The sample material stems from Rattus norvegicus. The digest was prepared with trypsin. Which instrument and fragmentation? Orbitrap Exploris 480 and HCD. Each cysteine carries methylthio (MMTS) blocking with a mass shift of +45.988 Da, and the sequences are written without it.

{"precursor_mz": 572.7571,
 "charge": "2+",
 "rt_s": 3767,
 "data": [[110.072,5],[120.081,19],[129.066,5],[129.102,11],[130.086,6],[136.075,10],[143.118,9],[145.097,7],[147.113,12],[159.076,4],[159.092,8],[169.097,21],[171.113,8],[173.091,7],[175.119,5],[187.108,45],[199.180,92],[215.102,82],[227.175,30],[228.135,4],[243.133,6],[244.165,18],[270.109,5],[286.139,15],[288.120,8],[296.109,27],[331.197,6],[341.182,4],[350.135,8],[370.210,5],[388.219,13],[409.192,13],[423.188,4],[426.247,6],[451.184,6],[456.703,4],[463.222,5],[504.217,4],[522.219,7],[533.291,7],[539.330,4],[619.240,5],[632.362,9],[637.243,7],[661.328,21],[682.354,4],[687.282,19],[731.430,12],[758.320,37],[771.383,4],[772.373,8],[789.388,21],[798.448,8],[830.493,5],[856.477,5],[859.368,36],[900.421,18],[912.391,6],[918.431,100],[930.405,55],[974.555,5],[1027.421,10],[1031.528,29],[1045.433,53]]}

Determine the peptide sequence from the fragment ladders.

With m/z 572.7571 and charge 2+, the precursor has a neutral mass of 1143.500 Da.

Here is the y series, read from the C-terminus and starting from water plus a proton (19.018):
y1 147.113: +128.095 = K
y2 296.109: +148.996 = C(+45.99)
y3 409.192: +113.083 = L/I
y5 687.282: +278.090 = a gap that may be D + Y, or F + M, or M + M(+15.99) (this step gives no order)
y6 758.320: +71.038 = A
y7 859.368: +101.048 = T
y8 930.405: +71.037 = A
y9 1045.433: +115.028 = D
Intact peptide (MH+) less the final y ion: 99.07 = V

b ions read from the N-terminal end; the starting point is a proton (1.007):
b2 215.102: +214.095 = a gap that may be D + V (this step gives no order)
b3 286.139: +71.037 = A

So far the sequence reads VDATA[278.090 Da]LCK, with masses in place of the unread parts. Read L as L or I.

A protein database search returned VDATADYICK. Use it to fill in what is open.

DY accounts for the 278.090 gap (calc. 278.090).
Whole peptide: calculated 1143.494 Da, measured 1143.500.

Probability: 99%
Peak identities: 147.113: y1, 296.109: y2, 409.192: y3, 687.282: y5, 758.320: y6, 859.368: y7, 930.405: y8, 1045.433: y9, 215.102: b2, 286.139: b3, 129.102: y1-H2O, 130.086: y1-NH3, 912.391: y8-H2O, 456.703: y8-H2O^2, 1027.421: y9-H2O, 187.108: a2, 145.097: internal AT-CO, 173.091: internal AT, 270.109: internal DAT-H2O, 288.120: internal DAT, 350.135: internal ADY, 451.184: internal TADY, 136.075: Imm-Y